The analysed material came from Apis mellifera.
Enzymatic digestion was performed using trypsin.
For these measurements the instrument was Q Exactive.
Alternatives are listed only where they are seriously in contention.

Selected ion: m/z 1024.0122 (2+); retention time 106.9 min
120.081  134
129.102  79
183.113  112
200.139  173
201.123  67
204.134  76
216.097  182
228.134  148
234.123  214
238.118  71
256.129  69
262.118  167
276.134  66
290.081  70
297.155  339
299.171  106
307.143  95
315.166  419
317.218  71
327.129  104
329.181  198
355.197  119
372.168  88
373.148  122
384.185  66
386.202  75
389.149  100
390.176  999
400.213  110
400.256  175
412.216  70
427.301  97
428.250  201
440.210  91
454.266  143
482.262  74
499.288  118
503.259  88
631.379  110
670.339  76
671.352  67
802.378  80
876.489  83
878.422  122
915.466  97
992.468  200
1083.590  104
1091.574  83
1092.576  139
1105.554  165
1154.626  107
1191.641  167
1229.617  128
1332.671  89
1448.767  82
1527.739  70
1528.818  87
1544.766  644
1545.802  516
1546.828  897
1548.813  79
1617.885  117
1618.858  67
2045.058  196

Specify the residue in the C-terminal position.
It is lysine (K).

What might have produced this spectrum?
NFQIPDNILNSLEELC[+57.0215]K
P(correct): 99%

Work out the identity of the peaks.
120.081  imm(F)
129.102  y1-H2O
234.123  a2
262.118  b2
297.155  internal LNS-H2O
307.143  y2
315.166  internal LNS
327.129  internal PDN
372.168  b3-H2O
373.148  b3-NH3
390.176  b3
428.250  internal ILNS
440.210  internal IPDN
503.259  b4
878.422  y7
992.468  y8
1105.554  y9
1332.671  y11
1527.739  y13-NH3
1544.766  y13

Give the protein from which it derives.
Apolipophorins (LOC408961, A0A7M7SQ18), residues 2676 to 2692.